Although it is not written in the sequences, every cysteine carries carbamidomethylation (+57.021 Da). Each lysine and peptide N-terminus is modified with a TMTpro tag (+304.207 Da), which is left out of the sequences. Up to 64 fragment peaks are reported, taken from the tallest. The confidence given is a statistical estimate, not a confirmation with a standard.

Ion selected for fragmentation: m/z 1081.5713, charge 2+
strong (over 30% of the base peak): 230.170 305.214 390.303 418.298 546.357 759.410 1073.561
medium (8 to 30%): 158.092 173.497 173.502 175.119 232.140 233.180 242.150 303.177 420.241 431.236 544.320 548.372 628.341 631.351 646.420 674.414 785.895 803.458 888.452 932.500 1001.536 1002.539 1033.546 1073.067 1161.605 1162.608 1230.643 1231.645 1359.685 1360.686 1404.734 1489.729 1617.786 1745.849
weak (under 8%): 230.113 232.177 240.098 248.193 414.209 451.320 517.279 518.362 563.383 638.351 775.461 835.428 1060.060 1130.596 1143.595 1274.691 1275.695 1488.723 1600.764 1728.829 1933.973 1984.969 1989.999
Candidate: LQQEETQLEQSIQAGR
Est. probability: 99%
Modifications: only the fixed ones
Precursor mass error: -0.9 ppm
Explained intensity: 71%
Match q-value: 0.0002
From protein: Epidermal growth factor receptor substrate 15-like 1 (Eps15l1, A0A8I6A726)
Position in protein: 508-523
Protein's organism: Rattus norvegicus
Order taken from the database: none
What each peak is:
y_1-NH3	158.092
y_1	175.119
internal-TQ	230.113
y_2	232.140
internal-QL	242.150
y_3	303.177
cleaved tag	305.214
a_1	390.303
y_4-NH3	414.209
b_1	418.298
y_4	431.236
a_2	518.362
y_5	544.320
b_2	546.357
y_6	631.351
a_3	646.420
b_3	674.414
y_7	759.410
a_4	775.461
b_4	803.458
y_8	888.452
b_5	932.500
y_9	1001.536
y_9 isotope	1002.539
b_6	1033.546
precursor-NH3 2+	1073.067
precursor-NH3 2+ isotope	1073.561
b_7-H2O	1143.595
b_7	1161.605
b_7 isotope	1162.608
y_11	1230.643
b_8	1274.691
b_8 isotope	1275.695
y_12	1359.685
y_12 isotope	1360.686
y_13	1488.723

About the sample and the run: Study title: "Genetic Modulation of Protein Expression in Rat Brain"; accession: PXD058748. The sample analysed here came from Rattus norvegicus. Sample details: material: whole brain. Proteins were proteolysed with trypsin. Instrument: Orbitrap Fusion, HCD.